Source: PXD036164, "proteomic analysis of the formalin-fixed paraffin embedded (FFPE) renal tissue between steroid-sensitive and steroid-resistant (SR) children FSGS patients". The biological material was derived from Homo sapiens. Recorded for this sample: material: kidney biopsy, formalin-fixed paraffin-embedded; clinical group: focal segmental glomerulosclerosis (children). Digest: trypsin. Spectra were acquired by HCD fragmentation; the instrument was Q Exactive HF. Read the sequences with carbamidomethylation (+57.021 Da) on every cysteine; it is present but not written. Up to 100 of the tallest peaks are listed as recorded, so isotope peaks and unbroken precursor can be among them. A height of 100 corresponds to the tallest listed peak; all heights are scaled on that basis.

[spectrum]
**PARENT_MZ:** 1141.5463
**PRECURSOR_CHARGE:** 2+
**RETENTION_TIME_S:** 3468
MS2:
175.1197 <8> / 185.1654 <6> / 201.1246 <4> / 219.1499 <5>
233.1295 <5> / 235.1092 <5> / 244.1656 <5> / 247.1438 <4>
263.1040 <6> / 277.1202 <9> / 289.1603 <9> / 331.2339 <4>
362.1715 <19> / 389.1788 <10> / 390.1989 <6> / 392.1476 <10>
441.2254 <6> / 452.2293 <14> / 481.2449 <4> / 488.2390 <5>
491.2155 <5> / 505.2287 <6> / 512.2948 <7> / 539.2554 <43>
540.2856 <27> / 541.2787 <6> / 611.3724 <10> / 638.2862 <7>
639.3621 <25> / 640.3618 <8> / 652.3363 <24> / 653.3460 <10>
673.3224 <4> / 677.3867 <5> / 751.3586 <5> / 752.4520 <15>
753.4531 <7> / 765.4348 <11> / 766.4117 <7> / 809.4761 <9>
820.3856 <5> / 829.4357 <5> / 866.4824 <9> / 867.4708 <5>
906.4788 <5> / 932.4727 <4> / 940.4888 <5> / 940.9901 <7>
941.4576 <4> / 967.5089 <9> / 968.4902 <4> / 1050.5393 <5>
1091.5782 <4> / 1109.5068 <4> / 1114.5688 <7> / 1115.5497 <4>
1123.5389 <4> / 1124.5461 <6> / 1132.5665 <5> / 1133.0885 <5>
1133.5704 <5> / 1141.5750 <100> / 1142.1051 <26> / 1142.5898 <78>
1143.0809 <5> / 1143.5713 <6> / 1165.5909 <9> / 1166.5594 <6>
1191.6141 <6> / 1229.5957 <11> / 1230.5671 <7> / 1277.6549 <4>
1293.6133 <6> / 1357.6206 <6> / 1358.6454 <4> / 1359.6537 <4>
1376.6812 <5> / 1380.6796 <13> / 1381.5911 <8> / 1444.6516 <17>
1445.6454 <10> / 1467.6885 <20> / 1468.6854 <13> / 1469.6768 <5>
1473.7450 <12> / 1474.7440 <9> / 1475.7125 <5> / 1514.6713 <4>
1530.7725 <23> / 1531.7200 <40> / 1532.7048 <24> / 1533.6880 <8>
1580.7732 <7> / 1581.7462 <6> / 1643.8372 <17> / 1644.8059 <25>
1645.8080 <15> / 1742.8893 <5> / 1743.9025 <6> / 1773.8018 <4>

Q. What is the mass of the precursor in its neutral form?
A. 2281.078 Da, found by subtracting 1.00728 from the m/z and multiplying the difference by 2.

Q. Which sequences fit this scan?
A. VFDFELSSQDM[+15.9949]TTLLSYNR - 0.99

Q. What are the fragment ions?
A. 175.1197 is y1 | 219.1499 is a2 | 247.1438 is b2 | 289.1603 is y2 | 362.1715 is b3 | 392.1476 is internal-DFE | 452.2293 is y3 | 505.2287 is internal-DFEL | 539.2554 is y4 | 638.2862 is b5 | 652.3363 is y5 | 751.3586 is b6 | 765.4348 is y6 | 820.3856 is b7-H2O | 866.4824 is y7 | 967.5089 is y8 | 1114.5688 is y9 | 1165.5909 is y10-CH4SO | 1229.5957 is y10 | 1357.6206 is y11 | 1380.6796 is y12-CH4SO | 1444.6516 is y12 | 1445.6454 is y12 M+1 | 1514.6713 is y13-NH3 | 1531.7200 is y13 | 1644.8059 is y14 | 1645.8080 is y14 M+1 | 1773.8018 is y15

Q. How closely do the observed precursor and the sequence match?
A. The calculated m/z is 1141.5359, so the error is +9.1 ppm.

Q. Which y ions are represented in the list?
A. y1, y2, y3, y4, y5, y6, y7, y8, y9, y10, y11, y12, y13, y14 and y15.